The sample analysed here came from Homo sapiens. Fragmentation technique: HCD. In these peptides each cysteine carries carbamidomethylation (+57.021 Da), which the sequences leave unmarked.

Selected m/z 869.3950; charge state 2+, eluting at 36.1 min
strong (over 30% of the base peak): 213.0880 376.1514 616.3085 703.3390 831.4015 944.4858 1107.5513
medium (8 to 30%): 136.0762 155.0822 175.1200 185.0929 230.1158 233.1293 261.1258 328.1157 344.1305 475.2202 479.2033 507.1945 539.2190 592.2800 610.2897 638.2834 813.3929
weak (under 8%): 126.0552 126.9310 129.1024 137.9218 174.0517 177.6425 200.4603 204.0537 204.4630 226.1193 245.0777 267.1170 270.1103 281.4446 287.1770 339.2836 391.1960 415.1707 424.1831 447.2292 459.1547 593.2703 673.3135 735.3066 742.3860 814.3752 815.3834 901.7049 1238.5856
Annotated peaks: imm(Y) = 136.0762 | b2-18 = 155.0822 | y1 = 175.1200 | internal SP = 185.0929 | internal DP = 213.0880 | internal PQ = 226.1193 | b3-18 = 270.1103 | internal DPD = 328.1157 | internal PDM = 344.1305 | y3 = 391.1960 | internal DPDM = 459.1547 | internal PDMY = 507.1945 | y5 = 616.3085 | y6 = 703.3390 | y7-18 = 813.3929 | y7-17 = 814.3752 | y7 = 831.4015 | y8 = 944.4858 | y9 = 1107.5513 | y10 = 1238.5856
Best match: ATDPDMYLQSPQSER (prob. 0.99)
Modified residues: none
Molecular formula: C72H112N20O28S
Precursor error: +4.5 ppm
Explained intensity: 67%
Species: Homo sapiens
Neutral mass: 1736.775 Da